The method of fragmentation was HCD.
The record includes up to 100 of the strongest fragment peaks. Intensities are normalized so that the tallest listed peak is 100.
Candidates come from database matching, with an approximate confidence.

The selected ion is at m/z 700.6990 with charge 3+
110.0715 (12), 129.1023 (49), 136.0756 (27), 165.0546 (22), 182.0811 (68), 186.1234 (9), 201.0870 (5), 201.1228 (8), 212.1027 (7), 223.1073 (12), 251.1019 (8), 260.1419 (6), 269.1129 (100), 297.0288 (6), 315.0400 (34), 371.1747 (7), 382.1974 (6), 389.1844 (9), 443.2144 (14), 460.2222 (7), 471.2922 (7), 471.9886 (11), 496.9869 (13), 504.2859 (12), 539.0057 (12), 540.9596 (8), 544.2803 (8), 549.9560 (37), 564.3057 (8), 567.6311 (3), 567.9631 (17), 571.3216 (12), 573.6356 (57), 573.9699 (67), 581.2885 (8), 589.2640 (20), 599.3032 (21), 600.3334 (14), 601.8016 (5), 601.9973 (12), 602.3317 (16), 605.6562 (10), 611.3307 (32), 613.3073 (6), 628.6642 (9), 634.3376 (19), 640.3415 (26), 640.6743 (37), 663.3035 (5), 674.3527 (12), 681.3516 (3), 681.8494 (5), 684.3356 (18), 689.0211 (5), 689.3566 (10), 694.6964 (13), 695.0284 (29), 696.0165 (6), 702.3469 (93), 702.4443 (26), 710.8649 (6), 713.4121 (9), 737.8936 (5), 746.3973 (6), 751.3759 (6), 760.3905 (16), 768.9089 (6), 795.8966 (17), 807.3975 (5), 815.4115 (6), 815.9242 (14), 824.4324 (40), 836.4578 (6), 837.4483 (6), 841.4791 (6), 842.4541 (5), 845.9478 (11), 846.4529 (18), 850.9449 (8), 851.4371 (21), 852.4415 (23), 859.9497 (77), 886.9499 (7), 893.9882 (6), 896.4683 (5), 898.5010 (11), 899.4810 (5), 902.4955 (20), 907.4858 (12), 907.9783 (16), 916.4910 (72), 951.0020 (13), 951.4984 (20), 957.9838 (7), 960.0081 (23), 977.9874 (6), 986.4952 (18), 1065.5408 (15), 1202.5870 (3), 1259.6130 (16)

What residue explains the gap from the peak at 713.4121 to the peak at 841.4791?
The observed gap, 128.0670, agrees with the residue mass of glutamine (Q), 128.0586.

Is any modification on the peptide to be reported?
No, there is none to report.

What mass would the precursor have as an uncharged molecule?
2099.075 Da, i.e. (m/z − 1.00728) × 3.

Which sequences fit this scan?
- KGTAIELQGHNDRVQALSY, 0.99

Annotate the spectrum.
110.07,imm H
136.08,imm Y
182.08,y1
186.12,b2
201.12,internal LS
251.10,y2-H2O
269.11,y2
382.20,y3
471.29,b5
581.29,y5
600.33,b6
601.80,y10++
694.70,prec-H2O+++
695.03,prec-NH3+++
702.35,b13-NH3++
710.86,b13++
713.41,b7
760.39,b14++
815.41,y14++
815.92,b15-NH3++
824.43,b15++
836.46,y7
841.48,b8
850.94,b16-H2O++
851.44,b16-NH3++
859.95,b16++
898.50,b9
907.49,b17-H2O++
907.98,b17-NH3++
916.49,b17++
951.00,b18-H2O++
951.50,y8
957.98,y17++
960.01,b18++
977.99,y18-NH3++
986.50,y18++
1065.54,y9
1202.59,y10
1259.61,y11

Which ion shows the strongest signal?
At m/z 269.1129 the ion is y2, which denotes the last 2 residues (SY), charge 1+.

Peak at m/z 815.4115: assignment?
m/z 815.4115 is identified as y14++, representing the last 14 residues (ELQGHNDRVQALSY), charge 2+.

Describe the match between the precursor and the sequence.
The expected m/z is 700.6993, making the error -0.4 ppm.

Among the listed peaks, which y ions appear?
y1, y2, y3, y5, y7, y8, y9, y10, y11, y14, y17 and y18.